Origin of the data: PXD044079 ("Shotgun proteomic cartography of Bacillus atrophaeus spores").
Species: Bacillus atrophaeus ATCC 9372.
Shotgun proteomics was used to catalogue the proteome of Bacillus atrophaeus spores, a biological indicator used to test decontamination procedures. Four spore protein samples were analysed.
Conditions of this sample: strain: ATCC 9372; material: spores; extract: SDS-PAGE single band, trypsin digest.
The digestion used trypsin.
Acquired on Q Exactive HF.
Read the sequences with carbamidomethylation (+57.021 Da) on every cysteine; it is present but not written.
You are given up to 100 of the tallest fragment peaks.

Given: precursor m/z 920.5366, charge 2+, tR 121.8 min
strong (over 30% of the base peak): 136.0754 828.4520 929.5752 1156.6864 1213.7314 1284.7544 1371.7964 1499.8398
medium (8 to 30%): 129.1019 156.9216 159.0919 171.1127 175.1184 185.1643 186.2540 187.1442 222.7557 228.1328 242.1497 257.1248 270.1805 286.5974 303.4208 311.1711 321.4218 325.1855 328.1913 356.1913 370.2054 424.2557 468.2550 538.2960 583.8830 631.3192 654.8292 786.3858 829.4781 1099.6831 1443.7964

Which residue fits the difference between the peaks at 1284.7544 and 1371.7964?
Gap of 87.0420 observed, consistent with residue mass 87.0320 for serine (S).

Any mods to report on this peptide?
Modifications to report: none.

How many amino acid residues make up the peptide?
Peptide length = 21 residues.

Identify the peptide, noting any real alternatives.
IGVAGASAGGGLTAALTLLAR
ID confidence: near certain

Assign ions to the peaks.
y1	175.12
y9	929.58
y11	1099.68
y12	1156.69
y13	1213.73
y14	1284.75
y15	1371.80
y17	1499.84
b2	171.11
b3	270.18
b7-H2O	538.30
int(GVA)	228.13

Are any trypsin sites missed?
No missed cleavages.

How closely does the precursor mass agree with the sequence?
The deviation from the calculated m/z of 920.5362 is +0.5 ppm.

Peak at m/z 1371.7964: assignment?
For m/z 1371.7964, the assignment is y15: the last 15 residues (SAGGGLTAALTLLAR), charge 1+.

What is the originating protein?
Carboxylesterase (BATR1942_06670, A0ABN3ZDQ0), residues 150 to 170.